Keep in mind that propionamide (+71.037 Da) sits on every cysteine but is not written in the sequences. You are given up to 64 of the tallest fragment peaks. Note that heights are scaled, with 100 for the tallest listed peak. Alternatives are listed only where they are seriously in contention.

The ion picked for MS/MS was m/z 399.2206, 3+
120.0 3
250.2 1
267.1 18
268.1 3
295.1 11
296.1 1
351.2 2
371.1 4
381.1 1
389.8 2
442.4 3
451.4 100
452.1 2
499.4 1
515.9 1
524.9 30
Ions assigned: 267.1 a2; 295.1 b2; 351.2 y6(2+); 371.1 y3; 442.4 y8-H2O(2+); 451.4 y8(2+); 524.9 y9(2+)
Interpretation: FFVTSDKPVR
How sure: 99%
Formula: C56H86N14O15; Calculated monoisotopic mass: 1194.6397 Da; Intensity explained: 92%; Cleavages seen: 4 of 9; Neutral mass: 1194.640 Da; Stretches of unproven order: V3-T4, S5-K7, P8-R10

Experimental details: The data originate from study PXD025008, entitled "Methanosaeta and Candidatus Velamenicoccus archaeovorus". enzyme=trypsin. The instrument was LTQ Orbitrap Velos, and the fragmentation method was CID. Expect fragment mass errors of up to 0.5 m/z.